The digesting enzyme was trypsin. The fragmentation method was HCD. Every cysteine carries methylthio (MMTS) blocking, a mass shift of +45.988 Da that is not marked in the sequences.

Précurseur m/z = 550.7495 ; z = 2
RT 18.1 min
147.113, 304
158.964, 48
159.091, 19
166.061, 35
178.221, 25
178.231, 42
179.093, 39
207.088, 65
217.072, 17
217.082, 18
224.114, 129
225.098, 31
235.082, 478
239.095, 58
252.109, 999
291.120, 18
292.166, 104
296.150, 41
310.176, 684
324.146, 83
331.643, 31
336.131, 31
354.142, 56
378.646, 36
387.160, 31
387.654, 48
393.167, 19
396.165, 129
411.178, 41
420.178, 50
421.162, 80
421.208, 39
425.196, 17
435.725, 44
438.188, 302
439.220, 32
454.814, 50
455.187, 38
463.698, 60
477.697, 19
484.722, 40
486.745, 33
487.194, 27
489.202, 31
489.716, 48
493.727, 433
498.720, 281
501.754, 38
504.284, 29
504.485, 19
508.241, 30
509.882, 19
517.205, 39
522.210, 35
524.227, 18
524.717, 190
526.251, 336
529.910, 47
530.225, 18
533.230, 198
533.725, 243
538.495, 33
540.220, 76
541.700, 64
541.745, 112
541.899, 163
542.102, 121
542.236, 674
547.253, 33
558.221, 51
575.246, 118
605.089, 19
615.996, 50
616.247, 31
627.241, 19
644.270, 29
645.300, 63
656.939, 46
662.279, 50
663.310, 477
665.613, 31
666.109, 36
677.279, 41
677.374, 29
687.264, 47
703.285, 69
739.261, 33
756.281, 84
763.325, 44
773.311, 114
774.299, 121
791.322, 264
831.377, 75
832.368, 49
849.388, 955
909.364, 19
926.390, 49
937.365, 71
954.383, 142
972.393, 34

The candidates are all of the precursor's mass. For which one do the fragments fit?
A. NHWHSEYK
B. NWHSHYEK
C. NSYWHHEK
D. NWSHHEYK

NHWHSEYK, option A.

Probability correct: 99%
Peak annotations: 252.109 b2, 849.388 y6, 310.176 y2, 542.236 precursor-NH3++, 235.082 b2-NH3, 663.310 y5, 493.727 y7++, 526.251 y4, 147.113 y1, 438.188 b3, 791.322 b6, 954.383 b7, 224.114 a2, 396.165 b6++, 774.299 b6-NH3, 575.246 b4, 773.311 b6-H2O, 541.745 precursor-H2O++, 292.166 y2-H2O, 324.146 HW internal, 421.162 b3-NH3, 540.220 WHSE internal, 831.377 y6-H2O, 937.365 b7-NH3, 207.088 HS-H2O internal, 645.300 y5-H2O, 354.142 HSE internal, 558.221 b4-NH3, 662.279 b5, 420.178 b3-H2O, 926.390 a7, 832.368 y6-NH3, 387.654 b6-NH3++, 763.325 a6, 296.150 HW-CO internal, 411.178 WHS internal, 484.722 y7-H2O++, 421.208 y3-H2O, 517.205 HSEY internal, 547.253 a4, 439.220 y3, 336.131 HSE-H2O internal, 387.160 b6-H2O++, 331.643 b5++, 225.098 HS internal, 508.241 y4-H2O, 644.270 b5-H2O, 477.697 b7++, 393.167 WHS-H2O internal, 159.091 Imm-W, 217.082 SE internal, 425.196 y6++